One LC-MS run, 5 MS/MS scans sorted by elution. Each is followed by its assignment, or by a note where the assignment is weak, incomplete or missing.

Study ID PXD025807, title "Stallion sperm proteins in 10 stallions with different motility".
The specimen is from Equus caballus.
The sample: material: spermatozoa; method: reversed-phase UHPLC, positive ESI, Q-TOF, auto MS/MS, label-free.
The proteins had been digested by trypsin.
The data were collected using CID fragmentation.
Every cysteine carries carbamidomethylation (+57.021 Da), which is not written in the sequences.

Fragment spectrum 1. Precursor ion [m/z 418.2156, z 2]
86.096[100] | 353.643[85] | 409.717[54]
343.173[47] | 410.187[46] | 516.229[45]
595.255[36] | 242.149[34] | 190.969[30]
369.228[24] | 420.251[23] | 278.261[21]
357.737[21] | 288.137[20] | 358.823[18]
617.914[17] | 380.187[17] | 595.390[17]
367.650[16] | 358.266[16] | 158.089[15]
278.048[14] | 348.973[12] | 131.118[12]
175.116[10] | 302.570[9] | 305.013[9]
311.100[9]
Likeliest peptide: none found
Neutral mass: 834.417 Da

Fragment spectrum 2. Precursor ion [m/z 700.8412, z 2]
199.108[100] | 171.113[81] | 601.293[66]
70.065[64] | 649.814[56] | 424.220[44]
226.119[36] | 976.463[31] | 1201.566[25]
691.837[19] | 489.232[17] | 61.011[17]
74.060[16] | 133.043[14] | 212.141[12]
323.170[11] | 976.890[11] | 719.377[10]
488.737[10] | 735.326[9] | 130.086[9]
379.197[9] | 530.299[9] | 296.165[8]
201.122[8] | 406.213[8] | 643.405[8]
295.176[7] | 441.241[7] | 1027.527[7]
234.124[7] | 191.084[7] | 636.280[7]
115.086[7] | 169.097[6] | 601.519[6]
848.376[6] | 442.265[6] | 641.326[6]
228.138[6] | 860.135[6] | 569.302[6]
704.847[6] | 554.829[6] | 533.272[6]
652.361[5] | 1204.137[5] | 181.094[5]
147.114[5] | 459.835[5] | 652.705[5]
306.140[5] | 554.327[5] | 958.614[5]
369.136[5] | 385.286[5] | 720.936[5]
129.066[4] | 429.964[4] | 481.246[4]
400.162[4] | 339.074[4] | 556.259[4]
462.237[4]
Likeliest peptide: no confident match
Neutral mass: 1399.668 Da

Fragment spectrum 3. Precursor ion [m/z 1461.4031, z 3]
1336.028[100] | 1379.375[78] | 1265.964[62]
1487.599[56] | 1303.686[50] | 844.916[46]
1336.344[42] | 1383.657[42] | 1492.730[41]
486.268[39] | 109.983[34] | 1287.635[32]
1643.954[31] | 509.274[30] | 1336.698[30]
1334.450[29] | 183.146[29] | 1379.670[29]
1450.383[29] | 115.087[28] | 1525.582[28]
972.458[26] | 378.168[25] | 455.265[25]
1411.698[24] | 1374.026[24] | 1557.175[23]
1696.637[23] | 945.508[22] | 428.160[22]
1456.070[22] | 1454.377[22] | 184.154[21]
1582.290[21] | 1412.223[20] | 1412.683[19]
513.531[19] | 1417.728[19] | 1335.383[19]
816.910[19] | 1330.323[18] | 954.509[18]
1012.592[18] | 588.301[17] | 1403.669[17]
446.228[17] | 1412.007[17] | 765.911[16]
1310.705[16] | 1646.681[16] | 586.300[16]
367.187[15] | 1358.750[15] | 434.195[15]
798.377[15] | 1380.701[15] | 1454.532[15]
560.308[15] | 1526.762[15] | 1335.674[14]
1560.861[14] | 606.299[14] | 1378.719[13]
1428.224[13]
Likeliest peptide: TFEPLPFLQFINLGCNLLTELSFGTFQAWHGMQFLHK (toss-up, 60%)
Neutral mass: 4381.187 Da
Annotation: {"378.168": "b3", "1411.698": "y24^2", "945.508": "b8", "588.301": "b5", "560.308": "a5", "1560.861": "b13"}

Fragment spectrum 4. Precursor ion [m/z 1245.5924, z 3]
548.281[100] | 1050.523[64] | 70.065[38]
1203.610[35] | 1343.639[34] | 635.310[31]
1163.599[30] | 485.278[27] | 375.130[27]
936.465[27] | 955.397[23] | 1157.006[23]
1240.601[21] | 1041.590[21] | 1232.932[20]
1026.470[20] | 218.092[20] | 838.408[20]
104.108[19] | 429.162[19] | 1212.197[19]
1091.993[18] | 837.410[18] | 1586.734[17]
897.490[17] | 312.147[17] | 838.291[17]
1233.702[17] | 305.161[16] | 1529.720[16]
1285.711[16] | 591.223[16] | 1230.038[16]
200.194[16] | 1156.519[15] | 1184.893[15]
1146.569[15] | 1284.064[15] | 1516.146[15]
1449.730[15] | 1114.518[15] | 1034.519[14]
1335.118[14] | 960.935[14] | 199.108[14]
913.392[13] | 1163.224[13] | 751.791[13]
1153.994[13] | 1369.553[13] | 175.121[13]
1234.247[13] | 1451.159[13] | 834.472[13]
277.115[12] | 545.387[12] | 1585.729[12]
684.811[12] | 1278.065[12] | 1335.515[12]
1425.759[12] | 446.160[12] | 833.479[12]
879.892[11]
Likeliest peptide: ENMAYTVECLRDDIDILMEFLLNVTTSPEFR (very likely, 90%)
Modified residues: only the fixed ones
Explained intensity: 42%
Neutral mass: 3733.755 Da
Annotation: {"548.281": "y4", "1050.523": "y9", "70.065": "Imm-P", "635.310": "y5", "1163.599": "y10", "375.130": "b3", "936.465": "y8", "1026.470": "b17^2", "1091.993": "b18^2", "837.410": "y7", "305.161": "y2-NH3", "591.223": "b5-H2O", "1230.038": "b20^2", "1156.519": "b19^2", "1146.569": "y10-NH3", "960.935": "b16-H2O^2", "913.392": "b15^2", "175.121": "y1", "277.115": "internal EF", "1585.729": "b27-NH3^2", "1278.065": "b21-NH3^2"}

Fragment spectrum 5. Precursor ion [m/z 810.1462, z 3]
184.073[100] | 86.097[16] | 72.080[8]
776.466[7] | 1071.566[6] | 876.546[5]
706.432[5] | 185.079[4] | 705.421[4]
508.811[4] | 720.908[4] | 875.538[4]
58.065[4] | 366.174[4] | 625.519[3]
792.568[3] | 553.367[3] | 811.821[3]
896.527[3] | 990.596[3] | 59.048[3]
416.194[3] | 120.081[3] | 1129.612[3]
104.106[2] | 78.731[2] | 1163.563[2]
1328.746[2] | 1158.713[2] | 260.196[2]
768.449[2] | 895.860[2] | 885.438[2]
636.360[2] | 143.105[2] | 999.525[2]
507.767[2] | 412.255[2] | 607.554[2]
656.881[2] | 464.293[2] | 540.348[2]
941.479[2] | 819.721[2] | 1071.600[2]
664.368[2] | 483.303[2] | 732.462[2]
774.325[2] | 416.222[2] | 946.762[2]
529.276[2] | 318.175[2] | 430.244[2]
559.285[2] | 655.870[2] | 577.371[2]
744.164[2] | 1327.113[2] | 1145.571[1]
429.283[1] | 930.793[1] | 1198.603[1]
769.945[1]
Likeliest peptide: GAFGTLNQLGIVVGILVAQIFGLK (very likely, 90%)
Modified residues: none
Explained intensity: 22%
Taxon: Equus caballus
Neutral mass: 2427.417 Da
Annotation: {"86.097": "Imm-L/I", "72.080": "Imm-V", "776.466": "y7", "705.421": "y6", "875.538": "y8", "416.194": "b5-H2O", "120.081": "Imm-F", "1158.713": "y11", "260.196": "y2", "885.438": "b9-NH3", "412.255": "internal QLGI", "464.293": "y4", "941.479": "b10-H2O", "529.276": "b6-H2O", "577.371": "y5"}